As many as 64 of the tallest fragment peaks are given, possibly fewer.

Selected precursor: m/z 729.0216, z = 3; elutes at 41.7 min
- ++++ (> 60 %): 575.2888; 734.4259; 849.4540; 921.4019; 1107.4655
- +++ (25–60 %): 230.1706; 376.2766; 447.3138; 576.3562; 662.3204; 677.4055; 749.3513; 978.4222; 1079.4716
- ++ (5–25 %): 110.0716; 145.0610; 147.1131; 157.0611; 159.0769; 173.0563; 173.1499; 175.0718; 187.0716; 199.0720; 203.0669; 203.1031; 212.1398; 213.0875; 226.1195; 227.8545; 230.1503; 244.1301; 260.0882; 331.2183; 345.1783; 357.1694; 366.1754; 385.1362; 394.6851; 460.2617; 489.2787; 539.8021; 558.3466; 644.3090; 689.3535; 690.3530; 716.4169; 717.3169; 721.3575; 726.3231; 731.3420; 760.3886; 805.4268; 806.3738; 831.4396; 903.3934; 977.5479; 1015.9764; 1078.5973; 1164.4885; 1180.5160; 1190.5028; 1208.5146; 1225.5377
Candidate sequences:
* TEDSSGDGETK[TMT6plex]DGTEAK[TMT6plex] [probable]
Modified residues: a TMT 6/10/11-plex tag on K11 and a TMT 6/10/11-plex tag on K17; Precursor mass error: -0.3 ppm; Intensity explained: 41%; Protein: Brahma associated protein 155 kDa (mor, Q9VF03); Residues: 907-923; Taxon: Drosophila melanogaster; Neutral mass: 2184.043 Da; Order not fixed by the main ion series: T1-K11
Ions assigned: 203.1031 (a2), 213.0875 (b2-H2O), 230.1706 (intact tag), 260.0882 (SGD internal), 376.2766 (y1), 447.3138 (y2), 558.3466 (y3-H2O), 576.3562 (y3), 677.4055 (y4), 716.4169 (y5-H2O), 717.3169 (b12-H2O²⁺), 726.3231 (b12²⁺), 734.4259 (y5), 831.4396 (y6-H2O), 849.4540 (y6)

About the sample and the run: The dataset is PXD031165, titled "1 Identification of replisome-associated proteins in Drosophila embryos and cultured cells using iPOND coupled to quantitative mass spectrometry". The specimen is from Drosophila melanogaster. Conditions of this sample: extract: iPOND streptavidin pull-down of EdU-labelled nascent chromatin; multiplexed conditions: EdU pulse and thymidine chase replicates. Protease used: trypsin. Fragmentation: HCD.